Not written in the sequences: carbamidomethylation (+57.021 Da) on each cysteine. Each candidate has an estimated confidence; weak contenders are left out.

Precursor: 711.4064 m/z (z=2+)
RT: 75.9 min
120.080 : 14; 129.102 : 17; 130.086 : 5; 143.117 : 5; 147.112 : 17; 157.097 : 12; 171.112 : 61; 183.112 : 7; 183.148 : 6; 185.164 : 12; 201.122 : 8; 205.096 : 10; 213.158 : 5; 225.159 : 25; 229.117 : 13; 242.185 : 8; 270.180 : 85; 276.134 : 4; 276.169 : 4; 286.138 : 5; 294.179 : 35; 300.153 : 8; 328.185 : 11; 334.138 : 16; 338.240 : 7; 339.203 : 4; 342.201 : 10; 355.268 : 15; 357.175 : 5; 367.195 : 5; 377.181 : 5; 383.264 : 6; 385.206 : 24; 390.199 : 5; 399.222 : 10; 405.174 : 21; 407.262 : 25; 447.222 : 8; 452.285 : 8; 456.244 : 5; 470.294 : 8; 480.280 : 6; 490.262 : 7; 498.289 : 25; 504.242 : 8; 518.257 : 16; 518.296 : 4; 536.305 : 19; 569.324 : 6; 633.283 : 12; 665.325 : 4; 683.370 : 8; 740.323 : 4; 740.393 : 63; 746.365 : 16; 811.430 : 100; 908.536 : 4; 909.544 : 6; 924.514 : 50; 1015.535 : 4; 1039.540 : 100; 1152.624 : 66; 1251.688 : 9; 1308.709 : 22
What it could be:
  IGVLDIAGFEIFK, 99%
Modifications: none; Molecular formula: C69H108N14O18; Calculated mass: 1420.7966 Da; Precursor mass error: +1.2 ppm; Intensity explained: 85%; Cleavages seen: 12 of 12; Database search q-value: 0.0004; Protein match: Myosin heavy chain, striated muscle-like isoform X1 (LOC116299520, A0A6P8IE54); Termini: one end was not made by the enzyme
Matched peaks:
- y9, 1039.540
- y7, 811.430
- b3, 270.180
- y10, 1152.624
- y6, 740.393
- b2, 171.112
- y8, 924.514
- y2, 294.179
- y3, 407.262
- b5, 498.289
- int. GVLD, 385.206
- y12, 1308.709
- int. AGFE, 405.174
- y4, 536.305
- y1-H2O, 129.102
- y1, 147.112
- int. GFE, 334.138
- a4, 355.268
- imm(F), 120.080
- int. LD, 229.117
- int. GV, 157.097
- int. VL-CO, 185.164
- int. VLD, 328.185
- int. LDI, 342.201
- int. GF, 205.096
- y11, 1251.688
- int. LD-CO, 201.122
- y5, 683.370
- int. DIA, 300.153
- int. GFEI, 447.222
- a5, 470.294
- a3, 242.185
- b5-H2O, 480.280
- b4, 383.264
- a2, 143.117
- int. FEI, 390.199
- int. VL, 213.158
- int. DIAG, 357.175
- y1-NH3, 130.086
- y4-H2O, 518.296
- b10, 1015.535
- int. AGF, 276.134
- y2-H2O, 276.169

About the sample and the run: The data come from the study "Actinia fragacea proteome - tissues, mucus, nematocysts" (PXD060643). The sample was obtained from Actinia fragacea. Conditions of this sample: extract: SDT buffer protein extract, trypsin digest. Proteins were subjected to digestion with trypsin. Note that the instrument was Q Exactive HF.